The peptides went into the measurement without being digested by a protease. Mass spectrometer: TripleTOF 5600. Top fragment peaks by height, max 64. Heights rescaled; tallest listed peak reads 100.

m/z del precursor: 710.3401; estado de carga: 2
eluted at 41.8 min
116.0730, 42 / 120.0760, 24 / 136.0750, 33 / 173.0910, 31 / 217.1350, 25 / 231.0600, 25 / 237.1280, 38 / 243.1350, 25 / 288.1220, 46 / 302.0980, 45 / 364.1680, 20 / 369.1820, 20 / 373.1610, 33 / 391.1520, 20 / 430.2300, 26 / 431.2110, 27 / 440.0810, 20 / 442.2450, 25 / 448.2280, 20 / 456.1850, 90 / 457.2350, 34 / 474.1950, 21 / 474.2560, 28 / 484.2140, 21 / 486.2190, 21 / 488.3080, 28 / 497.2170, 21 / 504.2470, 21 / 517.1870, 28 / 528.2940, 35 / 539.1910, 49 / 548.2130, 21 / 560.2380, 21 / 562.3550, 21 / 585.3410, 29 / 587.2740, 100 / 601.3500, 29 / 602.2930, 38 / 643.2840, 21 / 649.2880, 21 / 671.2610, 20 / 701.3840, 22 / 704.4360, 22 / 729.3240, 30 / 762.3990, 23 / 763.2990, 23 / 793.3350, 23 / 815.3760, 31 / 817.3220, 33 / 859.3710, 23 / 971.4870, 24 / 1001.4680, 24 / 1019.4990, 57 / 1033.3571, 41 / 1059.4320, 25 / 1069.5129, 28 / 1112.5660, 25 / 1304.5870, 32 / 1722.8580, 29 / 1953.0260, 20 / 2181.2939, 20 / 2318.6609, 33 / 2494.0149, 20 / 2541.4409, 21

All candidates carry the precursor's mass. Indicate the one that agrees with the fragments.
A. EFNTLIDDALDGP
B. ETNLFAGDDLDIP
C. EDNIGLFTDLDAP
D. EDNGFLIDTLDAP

Option A: EFNTLIDDALDGP. Matched ions (b and y): 8 for A, 3 for B, 2 for C and 2 for D.

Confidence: 99%
Matched peaks: 116.0730 [y1], 173.0910 [y2], 288.1220 [y3], 587.2740 [y6], 815.3760 [y8], 391.1520 [b3], 1019.4990 [b9], 1304.5870 [b12], 373.1610 [b3-H2O], 474.1950 [b4-H2O], 1001.4680 [b9-H2O], 302.0980 [int(DDA)], 457.2350 [int(LIDD)]